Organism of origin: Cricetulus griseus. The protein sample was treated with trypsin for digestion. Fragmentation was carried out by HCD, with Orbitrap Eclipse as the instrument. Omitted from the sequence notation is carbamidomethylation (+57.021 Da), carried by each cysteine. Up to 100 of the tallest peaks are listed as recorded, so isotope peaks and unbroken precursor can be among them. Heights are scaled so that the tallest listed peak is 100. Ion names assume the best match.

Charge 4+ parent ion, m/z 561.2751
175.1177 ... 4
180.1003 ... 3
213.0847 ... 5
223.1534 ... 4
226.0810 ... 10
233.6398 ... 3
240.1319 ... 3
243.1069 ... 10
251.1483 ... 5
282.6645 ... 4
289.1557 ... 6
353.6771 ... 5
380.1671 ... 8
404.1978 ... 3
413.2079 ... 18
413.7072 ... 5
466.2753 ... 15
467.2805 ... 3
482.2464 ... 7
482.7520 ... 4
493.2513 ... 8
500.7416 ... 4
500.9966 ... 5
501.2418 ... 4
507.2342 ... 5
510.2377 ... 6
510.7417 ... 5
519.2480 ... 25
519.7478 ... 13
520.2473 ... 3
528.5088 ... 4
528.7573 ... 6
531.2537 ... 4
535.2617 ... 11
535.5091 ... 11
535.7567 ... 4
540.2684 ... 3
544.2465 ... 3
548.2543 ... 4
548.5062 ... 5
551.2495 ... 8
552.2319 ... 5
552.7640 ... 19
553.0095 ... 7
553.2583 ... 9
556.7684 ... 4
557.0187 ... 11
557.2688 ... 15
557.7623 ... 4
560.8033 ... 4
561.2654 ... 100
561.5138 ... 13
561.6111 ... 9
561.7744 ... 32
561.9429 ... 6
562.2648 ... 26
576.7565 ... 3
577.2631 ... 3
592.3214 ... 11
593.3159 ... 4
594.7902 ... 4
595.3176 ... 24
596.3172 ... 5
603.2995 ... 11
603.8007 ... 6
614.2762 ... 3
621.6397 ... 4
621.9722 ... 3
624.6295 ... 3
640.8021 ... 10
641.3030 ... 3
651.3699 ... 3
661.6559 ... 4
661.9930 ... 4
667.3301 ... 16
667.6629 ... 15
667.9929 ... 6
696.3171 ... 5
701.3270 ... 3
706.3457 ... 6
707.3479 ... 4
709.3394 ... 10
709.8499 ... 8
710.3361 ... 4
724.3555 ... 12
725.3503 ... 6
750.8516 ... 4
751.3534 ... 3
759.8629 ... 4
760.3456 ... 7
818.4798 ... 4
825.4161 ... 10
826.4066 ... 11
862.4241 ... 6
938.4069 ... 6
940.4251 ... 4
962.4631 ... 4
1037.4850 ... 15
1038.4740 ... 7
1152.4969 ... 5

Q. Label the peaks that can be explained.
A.
466.2753: y3 +YRK
233.6398: y3^2
595.3176: y4 +E
724.3555: y5 +E
825.4161: y6 +T
413.2079: y6^2
940.4251: y7 +D
1037.4850: y8 +P
519.2480: y8^2
1152.4969: y9 +D
576.7565: y9^2
640.8021: y10^2 +K
621.6397: y15^3
667.3301: y16^3 +H
243.1069: b2 +NQ
380.1671: b3 +H
493.2513: b4 +L
592.3214: b5 +V
962.4631: b8 +NQQ
603.2995: b10^2 +KD
709.3394: b12^2 +PD
759.8629: b13^2 +T
289.1557: y4-H2O^2
706.3457: y5-H2O
353.6771: y5-H2O^2
404.1978: y6-H2O^2
510.2377: y8-H2O^2
696.3171: y11-NH3^2
760.3456: y12-NH3^2
226.0810: b2-NH3
594.7902: b10-NH3^2
750.8516: b13-H2O^2
556.7684: parent-H2O^4
557.0187: parent-NH3^4
213.0847: DP internal
223.1534: HL-CO internal
251.1483: HL internal
413.7072: y6^2 isotope
467.2805: y3 isotope
510.7417: y8-H2O^2 isotope
519.7478: y8^2 isotope
520.2473: y8^2 2nd isotope
557.2688: parent-NH3^4 isotope
577.2631: y9^2 isotope
596.3172: y4 isotope
603.8007: b10^2 isotope
621.9722: y15^3 isotope
641.3030: y10^2 isotope
667.6629: y16^3 isotope
667.9929: y16^3 2nd isotope
707.3479: y5-H2O isotope
751.3534: b13-H2O^2 isotope

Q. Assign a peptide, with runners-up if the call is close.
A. NQHLVNQQKDPDTEEYRK
Confidence in the match: 99%

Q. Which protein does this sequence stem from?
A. Nucleoprotein TPR (Tpr, A0A8C2MUJ2), residues 1409 to 1426; number of other genes with the same peptide: 1.

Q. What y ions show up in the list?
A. y3, y4, y5, y6, y7, y8, y9, y10, y15 and y16.

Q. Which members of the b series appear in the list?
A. b2, b3, b4, b5, b8, b10, b12 and b13.